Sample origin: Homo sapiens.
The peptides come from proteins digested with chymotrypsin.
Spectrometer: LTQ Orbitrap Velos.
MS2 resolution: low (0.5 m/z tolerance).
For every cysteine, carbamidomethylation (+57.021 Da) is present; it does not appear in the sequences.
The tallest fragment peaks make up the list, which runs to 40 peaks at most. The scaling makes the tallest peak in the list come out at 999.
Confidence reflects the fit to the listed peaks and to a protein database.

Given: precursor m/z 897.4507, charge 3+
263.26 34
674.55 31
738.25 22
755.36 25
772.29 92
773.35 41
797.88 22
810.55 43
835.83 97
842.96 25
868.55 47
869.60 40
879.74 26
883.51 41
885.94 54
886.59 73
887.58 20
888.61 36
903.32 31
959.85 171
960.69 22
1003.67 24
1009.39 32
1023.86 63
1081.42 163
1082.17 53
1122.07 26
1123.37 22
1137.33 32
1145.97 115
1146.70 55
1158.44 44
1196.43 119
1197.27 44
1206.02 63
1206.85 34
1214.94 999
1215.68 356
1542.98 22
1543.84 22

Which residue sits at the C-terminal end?
Phenylalanine, F.

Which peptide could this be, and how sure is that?
ADLTEDQLPSCESLKDTIARALPF
Confidence: very strong
Competing matches: none

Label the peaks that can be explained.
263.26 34 y2
674.55 31 y6
738.25 22 ?
755.36 25 b7-H2O
772.29 92 b14-NH3++ or b21+++
773.35 41 ?
797.88 22 y21+++
810.55 43 ?
835.83 97 y22+++ or b15-H2O++
842.96 25 ?
868.55 47 b8-H2O
869.60 40 ?
879.74 26 ?
883.51 41 ?
885.94 54 ?
886.59 73 b8
887.58 20 b8 13C
888.61 36 y8
903.32 31 y16++
959.85 171 y17++
960.69 22 ?
1003.67 24 y9
1009.39 32 b18++
1023.86 63 y18++
1081.42 163 y19++
1082.17 53 ?
1122.07 26 ?
1123.37 22 ?
1137.33 32 ?
1145.97 115 y20++
1146.70 55 ?
1158.44 44 b21++
1196.43 119 y21++
1197.27 44 ?
1206.02 63 ?
1206.85 34 ?
1214.94 999 b22++
1215.68 356 ?
1542.98 22 ?
1543.84 22 ?